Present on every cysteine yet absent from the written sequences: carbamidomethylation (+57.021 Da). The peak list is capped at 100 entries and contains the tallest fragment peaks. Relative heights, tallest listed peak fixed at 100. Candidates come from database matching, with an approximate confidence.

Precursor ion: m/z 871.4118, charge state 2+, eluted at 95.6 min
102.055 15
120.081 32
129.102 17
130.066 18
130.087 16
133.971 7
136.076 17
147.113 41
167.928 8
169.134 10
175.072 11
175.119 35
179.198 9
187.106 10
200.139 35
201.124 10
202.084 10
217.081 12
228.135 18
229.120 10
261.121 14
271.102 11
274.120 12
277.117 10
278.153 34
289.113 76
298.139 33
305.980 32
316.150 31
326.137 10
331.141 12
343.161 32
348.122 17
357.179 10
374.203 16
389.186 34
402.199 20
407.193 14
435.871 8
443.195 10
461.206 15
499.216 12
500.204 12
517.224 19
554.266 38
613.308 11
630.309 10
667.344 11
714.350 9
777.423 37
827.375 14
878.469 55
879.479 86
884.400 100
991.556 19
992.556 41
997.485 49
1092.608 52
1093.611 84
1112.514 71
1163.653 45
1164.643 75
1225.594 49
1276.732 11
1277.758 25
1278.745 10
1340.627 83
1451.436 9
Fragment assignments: 884.400 y7+ | 1340.627 y11+ | 289.113 b3+ | 1112.514 y9+ | 1225.594 y10+ | 997.485 y8+ | 147.113 y1+ | 554.266 y4+ | 200.139 internal NI-CO | 278.153 y2+ | 389.186 y3-H2O+ | 120.081 immonium F | 343.161 internal NID | 402.199 b4+ | 517.224 b5+ | 228.135 internal NI | 129.102 y1-H2O+ | 374.203 a4+ | 130.087 y1-NH3+ | 102.055 immonium E | 827.375 y6+ | 407.193 y3+ | 261.121 a3+ | 500.204 b5-NH3+ | 331.141 internal LGC | 499.216 b5-H2O+ | 274.120 internal CL | 175.072 b2+ | 613.308 y10++ | 667.344 y5+ | 271.102 b3-H2O+ | 201.124 internal ID-CO | 229.120 internal ID | 202.084 internal SN | 277.117 internal FE | 630.309 b6+
Proposed peptides: {"SSNIDLDLGCLFEMK": "high, 99%"}
Modified residues: only the fixed ones | Monoisotopic mass: 1740.8063 Da | Mass error: +1.6 ppm | Matched intensity: 54% | Bond coverage: 13 of 14 | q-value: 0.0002 | Species: Clostridioides difficile | Residues whose order the peaks leave open: none

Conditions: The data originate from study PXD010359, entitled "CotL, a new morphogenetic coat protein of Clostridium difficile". In terms of species, the sample is from Clostridioides difficile 630. Sample conditions: strain: 630; material: spores; extract: total spore proteins, urea 8 M. Protease: trypsin. MS instrument: Q Exactive HF | fragmentation: HCD.